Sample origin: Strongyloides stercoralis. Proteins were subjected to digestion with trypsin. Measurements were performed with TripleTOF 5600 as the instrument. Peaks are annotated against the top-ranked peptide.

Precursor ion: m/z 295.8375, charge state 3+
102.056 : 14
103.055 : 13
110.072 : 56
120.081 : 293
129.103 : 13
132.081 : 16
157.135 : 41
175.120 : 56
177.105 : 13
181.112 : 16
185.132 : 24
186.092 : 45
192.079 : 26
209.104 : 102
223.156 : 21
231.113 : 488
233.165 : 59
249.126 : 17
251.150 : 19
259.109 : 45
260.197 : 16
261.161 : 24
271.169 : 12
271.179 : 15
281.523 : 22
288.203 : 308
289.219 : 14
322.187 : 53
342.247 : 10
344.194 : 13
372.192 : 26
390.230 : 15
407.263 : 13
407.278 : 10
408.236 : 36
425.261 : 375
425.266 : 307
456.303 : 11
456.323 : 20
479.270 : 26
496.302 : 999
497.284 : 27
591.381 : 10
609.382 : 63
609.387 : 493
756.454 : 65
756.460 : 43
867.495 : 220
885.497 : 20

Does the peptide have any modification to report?
No modifications to list.

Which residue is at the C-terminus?
That is arginine (R).

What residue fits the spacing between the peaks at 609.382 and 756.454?
The peaks are 147.072 apart, matching phenylalanine (F) with residue mass 147.068.

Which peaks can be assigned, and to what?
102.056 is a1 | 110.072 is Imm-H | 120.081 is Imm-F | 175.120 is y1 | 209.104 is int(AH) | 223.156 is int(HI-CO) | 233.165 is int(FL-CO) | 249.126 is a2 | 251.150 is int(HI) | 259.109 is b2-H2O | 261.161 is int(FL) | 271.179 is y2-NH3 | 288.203 is y2 | 322.187 is int(LAH) | 372.192 is b3-H2O | 408.236 is y3-NH3 | 425.261 is y3 | 479.270 is y4-NH3 | 496.302 is y4 | 609.382 is y5 | 756.454 is y6 | 885.497 is precursor

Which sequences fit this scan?
EFLAHIR
Probability correct: 0.99

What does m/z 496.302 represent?
The peak at m/z 496.302 is y4: the last 4 residues (AHIR), charge 1+.

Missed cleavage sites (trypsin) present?
Count: 0.

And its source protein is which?
ATP synthase subunit alpha (A0AAF5DFQ2), residues 493 to 499; number of other genes with the same peptide: 1.

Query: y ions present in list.
y1, y2, y3, y4, y5 and y6.